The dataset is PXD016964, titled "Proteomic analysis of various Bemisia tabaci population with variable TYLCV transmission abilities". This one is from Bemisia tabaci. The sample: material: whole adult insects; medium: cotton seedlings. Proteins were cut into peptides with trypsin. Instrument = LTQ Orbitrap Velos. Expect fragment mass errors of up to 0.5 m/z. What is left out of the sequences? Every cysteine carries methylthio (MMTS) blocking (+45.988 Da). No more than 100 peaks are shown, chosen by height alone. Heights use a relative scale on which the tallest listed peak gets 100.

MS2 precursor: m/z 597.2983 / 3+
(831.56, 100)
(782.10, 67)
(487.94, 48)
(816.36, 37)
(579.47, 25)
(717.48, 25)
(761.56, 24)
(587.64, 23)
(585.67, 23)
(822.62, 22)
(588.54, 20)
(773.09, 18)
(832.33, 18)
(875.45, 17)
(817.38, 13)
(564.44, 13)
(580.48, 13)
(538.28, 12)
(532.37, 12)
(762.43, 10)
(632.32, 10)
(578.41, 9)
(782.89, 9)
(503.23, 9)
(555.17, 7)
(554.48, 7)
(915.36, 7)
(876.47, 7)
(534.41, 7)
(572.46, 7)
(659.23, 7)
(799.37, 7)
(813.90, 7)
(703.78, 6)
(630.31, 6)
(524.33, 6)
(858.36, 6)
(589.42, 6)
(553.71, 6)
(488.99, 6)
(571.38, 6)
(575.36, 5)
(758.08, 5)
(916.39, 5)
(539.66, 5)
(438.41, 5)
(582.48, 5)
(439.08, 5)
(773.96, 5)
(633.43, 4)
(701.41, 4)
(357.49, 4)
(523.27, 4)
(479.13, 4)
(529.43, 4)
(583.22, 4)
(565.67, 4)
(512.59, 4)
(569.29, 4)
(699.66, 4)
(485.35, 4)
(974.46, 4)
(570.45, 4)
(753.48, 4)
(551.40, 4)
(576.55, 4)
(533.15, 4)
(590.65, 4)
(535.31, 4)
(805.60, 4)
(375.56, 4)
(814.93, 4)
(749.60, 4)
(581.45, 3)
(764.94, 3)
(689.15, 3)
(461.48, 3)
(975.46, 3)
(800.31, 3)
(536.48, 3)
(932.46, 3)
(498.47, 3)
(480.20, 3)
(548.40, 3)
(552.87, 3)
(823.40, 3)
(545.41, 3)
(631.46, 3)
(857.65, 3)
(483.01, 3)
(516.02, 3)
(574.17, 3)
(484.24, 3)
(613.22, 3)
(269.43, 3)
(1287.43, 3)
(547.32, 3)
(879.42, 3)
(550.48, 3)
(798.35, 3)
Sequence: KVEGSEADVNEEKVEK
ID confidence: very high, 99%
Alternatives: none in contention
Molecular formula: C74H124N20O31 | Monoisotopic mass: 1788.8741 Da | Matched intensity: 49% | Organism: Bemisia tabaci
Annotated peaks: 831.56 is y15^2; 782.10 is y14^2; 487.94 is y8^2; 816.36 is b8; 717.48 is y13^2; 761.56 is y6; 822.62 is b15^2 or y15-18^2; 773.09 is y14-18^2; 875.45 is y7; 817.38 is b8 isotope; 762.43 is y6 isotope; 632.32 is y5; 503.23 is y4; 915.36 is b9; 876.47 is y7 isotope; 630.31 is b6; 858.36 is y7-17; 633.43 is y5 isotope; 701.41 is b7; 974.46 is y8; 545.41 is y9^2; 631.46 is b6 isotope